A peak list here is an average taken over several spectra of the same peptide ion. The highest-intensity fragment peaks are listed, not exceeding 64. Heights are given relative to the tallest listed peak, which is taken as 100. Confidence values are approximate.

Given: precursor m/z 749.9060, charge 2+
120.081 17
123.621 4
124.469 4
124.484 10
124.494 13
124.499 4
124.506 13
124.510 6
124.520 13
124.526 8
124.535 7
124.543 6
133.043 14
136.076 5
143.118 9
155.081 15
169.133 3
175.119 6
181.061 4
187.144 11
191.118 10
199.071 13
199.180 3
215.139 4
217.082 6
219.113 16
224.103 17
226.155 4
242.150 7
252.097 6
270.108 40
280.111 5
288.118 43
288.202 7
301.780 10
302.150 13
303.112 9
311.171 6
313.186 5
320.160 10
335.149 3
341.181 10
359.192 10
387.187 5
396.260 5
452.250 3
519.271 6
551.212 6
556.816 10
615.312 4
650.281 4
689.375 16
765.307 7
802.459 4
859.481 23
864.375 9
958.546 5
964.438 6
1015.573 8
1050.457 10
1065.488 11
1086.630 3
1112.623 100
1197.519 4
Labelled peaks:
mz,ion
175.119,y1 +R
335.149,y2 +C[Carbamidomethyl]
519.271,y4 +AI
689.375,y6 +GL
802.459,y7 +L
859.481,y8 +G
958.546,y9 +V
1015.573,y10 +G
1112.623,y11 +P
556.816,y11(2+)
217.082,b2 +ES
288.118,b3 +A
387.187,b4 +V
199.071,b2-18
270.108,b3-18
359.192,a4
155.081,int(PG)
242.150,int(GLA)
311.171,int(PGVG)
133.043,immonium C(cam)
Peptide matches: {"ESAVPGVGLGLAIC[Carbamidomethyl]R": 0.99}
Modified residues: carbamidomethylation on C14
Monoisotopic mass: 1497.7973 Da
Explained intensity: 50%
Bond coverage: 11 of 14
Protein: Sensor protein KdpD (kdpD, P21865)
Position in protein: 839-853
Protein's organism: Escherichia coli
Residues whose order the peaks leave open: E1-S2, G10-L11, A12-I13

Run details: Sample organism: Escherichia coli. How were the ions fragmented? By HCD.